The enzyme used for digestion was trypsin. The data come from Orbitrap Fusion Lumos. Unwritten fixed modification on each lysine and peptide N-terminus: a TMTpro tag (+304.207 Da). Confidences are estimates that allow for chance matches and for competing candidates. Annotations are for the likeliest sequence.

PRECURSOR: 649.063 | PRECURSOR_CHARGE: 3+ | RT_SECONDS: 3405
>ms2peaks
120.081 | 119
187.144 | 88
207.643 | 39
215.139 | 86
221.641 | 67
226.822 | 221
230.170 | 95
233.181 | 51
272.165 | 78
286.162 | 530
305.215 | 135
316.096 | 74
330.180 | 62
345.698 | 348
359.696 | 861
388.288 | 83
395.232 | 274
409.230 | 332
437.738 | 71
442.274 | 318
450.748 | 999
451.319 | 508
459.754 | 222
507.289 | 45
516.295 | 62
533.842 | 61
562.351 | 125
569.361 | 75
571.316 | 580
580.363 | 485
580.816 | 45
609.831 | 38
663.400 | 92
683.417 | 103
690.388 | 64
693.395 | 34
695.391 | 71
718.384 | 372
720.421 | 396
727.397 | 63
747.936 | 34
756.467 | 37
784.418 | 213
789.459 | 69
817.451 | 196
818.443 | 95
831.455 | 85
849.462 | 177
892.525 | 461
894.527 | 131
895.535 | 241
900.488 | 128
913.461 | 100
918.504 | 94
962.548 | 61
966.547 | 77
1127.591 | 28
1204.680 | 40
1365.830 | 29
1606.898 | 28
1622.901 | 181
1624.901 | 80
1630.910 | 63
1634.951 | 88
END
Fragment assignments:
305.22 intact tag
451.32 y1
533.84 b4++
562.35 y2-H2O
569.36 b5++
580.36 y2
683.42 b7++
695.39 y3
747.94 b8++
756.47 y8++
966.55 y6
1365.83 b7
Assignment: EKISALDEK
Reliability: 0.90
Molecular formula: C68[13C]21H152N14[15N]6O26
Explained intensity: 16%
Observed mass: 1944.167 Da
Order taken from the database: K2-I3
Probably co-isolated: HEFVTLEGM(ox)EK/3 at m/z 648.68, with b2 571.32, b3 718.38, y3 727.40, y4 784.42, b4 817.45, y5 913.46, b5 918.50, y7 1127.59